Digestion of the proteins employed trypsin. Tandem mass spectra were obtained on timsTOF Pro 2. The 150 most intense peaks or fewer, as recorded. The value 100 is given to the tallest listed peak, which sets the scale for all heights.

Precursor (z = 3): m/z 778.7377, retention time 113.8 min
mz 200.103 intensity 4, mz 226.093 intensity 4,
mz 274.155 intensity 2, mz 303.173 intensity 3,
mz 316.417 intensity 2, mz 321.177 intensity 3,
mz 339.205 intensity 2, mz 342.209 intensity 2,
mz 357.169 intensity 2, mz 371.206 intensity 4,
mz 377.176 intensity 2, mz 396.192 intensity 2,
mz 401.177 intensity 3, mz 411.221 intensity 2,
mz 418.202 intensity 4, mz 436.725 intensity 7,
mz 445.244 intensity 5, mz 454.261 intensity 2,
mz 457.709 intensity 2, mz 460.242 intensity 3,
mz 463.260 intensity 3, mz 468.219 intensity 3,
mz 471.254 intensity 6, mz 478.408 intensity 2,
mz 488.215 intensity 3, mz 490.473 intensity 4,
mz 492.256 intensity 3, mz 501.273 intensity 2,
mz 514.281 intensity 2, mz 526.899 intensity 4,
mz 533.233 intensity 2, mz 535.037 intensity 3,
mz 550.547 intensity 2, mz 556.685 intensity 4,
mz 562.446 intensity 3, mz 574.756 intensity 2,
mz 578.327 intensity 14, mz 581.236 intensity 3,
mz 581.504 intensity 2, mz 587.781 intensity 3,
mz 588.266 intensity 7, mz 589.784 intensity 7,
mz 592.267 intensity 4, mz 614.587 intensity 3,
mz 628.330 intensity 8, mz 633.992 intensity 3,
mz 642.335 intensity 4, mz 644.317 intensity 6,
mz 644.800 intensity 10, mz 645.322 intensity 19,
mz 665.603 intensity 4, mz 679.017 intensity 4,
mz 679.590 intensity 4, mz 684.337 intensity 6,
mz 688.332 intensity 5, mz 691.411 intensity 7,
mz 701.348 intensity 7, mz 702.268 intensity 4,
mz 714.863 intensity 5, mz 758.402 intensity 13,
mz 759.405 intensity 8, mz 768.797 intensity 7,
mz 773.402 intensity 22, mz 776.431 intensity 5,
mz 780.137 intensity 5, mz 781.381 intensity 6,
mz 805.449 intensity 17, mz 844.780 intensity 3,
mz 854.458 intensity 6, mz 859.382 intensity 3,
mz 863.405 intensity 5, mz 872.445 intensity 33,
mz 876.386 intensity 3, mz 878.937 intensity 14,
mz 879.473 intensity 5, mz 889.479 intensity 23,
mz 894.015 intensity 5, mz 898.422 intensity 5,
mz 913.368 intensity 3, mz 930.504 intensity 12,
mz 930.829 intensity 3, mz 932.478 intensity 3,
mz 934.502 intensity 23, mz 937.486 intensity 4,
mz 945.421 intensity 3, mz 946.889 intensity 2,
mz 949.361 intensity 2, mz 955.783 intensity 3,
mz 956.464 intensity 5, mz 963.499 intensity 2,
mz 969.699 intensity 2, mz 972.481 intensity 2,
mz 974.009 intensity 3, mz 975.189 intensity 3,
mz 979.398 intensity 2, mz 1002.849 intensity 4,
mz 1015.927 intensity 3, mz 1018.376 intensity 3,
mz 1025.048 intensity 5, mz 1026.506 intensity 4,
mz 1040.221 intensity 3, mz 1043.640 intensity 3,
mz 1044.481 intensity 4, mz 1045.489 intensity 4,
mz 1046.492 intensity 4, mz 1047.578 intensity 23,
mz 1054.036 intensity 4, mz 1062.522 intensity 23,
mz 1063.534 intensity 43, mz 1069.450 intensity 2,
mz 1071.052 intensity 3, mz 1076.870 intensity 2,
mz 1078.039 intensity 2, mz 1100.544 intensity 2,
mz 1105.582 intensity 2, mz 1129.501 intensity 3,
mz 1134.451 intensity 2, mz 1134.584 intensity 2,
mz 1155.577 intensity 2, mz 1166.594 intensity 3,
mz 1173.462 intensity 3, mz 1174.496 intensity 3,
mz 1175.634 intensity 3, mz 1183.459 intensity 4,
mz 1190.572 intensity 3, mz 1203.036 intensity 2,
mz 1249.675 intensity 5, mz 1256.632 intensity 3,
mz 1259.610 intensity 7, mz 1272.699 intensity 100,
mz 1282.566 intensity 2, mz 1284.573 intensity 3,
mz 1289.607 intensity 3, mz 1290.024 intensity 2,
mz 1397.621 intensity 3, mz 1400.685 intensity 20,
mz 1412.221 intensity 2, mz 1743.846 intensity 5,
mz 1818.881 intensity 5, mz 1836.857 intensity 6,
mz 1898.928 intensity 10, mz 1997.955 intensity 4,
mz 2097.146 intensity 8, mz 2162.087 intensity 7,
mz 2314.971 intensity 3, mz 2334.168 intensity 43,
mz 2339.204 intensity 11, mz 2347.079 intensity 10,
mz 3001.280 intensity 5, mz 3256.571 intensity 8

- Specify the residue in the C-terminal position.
  K = lysine.

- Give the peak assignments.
  578.327 → y5+
691.411 → y6+
805.449 → y7+
934.502 → y8+
1047.578 → y9+
1175.634 → y10+
1272.699 → y11+
932.478 → y16++
342.209 → b3+
471.254 → b4+
645.322 → b6+
758.402 → b7+
872.445 → b8+
436.725 → b8++
1062.522 → b9+
644.317 → b11++
878.937 → b15++
628.330 → y11-NH3++
1045.489 → b9-NH3+
759.405 → b7+ isotope
1046.492 → b9-NH3+ isotope

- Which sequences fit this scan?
  KVNESSLNW(+3.99)PQLENIGNFIK
Conf.: fairly confident
Runners-up: nothing close

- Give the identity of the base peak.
  m/z 1272.699 corresponds to y11+, i.e. the last 11 residues (PQLENIGNFIK), charge 1+.

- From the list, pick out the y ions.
  y5, y6, y7, y8, y9, y10, y11 and y16.

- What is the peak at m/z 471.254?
  Peak at m/z 471.254, assigned b4+: the first 4 residues (KVNE), charge 1+.

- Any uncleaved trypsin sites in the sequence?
  Yes, 1; the enzyme did not cut after K1.